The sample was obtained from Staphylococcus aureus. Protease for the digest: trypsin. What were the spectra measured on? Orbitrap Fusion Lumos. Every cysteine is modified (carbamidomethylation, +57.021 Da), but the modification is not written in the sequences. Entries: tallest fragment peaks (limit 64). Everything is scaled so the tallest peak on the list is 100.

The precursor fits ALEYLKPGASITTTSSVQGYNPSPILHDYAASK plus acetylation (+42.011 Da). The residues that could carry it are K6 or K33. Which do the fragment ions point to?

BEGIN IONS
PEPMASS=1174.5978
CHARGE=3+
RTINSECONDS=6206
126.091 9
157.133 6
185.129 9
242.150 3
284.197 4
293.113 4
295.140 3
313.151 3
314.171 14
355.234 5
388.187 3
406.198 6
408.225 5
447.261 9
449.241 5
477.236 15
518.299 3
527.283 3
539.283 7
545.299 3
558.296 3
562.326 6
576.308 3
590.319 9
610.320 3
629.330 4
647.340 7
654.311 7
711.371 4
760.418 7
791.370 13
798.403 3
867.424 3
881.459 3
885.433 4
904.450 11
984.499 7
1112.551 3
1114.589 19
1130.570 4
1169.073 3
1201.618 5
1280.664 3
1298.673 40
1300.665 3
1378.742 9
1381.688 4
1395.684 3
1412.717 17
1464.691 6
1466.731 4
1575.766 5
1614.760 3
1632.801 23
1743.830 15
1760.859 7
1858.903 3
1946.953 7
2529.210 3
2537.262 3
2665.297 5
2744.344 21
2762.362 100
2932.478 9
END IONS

A fit to y12 at 1298.673, y15 at 1632.801 and y27 at 2762.362 is obtained with K6 and not with K33. The answer is K6, corresponding to ALEYLK(+42.01)PGASITTTSSVQGYNPSPILHDYAASK.

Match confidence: good
Peak labels: y5 (539.283); y6 (654.311); y7 (791.370); y8 (904.450); y10 (1114.589); y11 (1201.618); y12 (1298.673); y13 (1412.717); y14 (1575.766); y15 (1632.801); y16 (1760.859); y18 (1946.953); y22^2 (1169.073); y24 (2537.262); y26 (2665.297); y27 (2762.362); y27^2 (1381.688); y28 (2932.478); y28^2 (1466.731); b2 (185.129); b3 (314.171); b4 (477.236); b5 (590.319); b6 (760.418); b17^2 (881.459); b21^2 (1112.551); y12-H2O (1280.664); y13-NH3 (1395.684); y16-NH3 (1743.830); y27-H2O (2744.344); b8-NH3^2 (449.241); b25-H2O^2 (1300.665); a2 (157.133); a5 (562.326); LK(+42.01) internal (284.197); EY internal (293.113); PGAS internal (313.151); LEY-H2O internal (388.187); LEY internal (406.198); YLK(+42.01) internal (447.261); PGASIT internal (527.283); Imm-K(ac)-NH3 (126.091)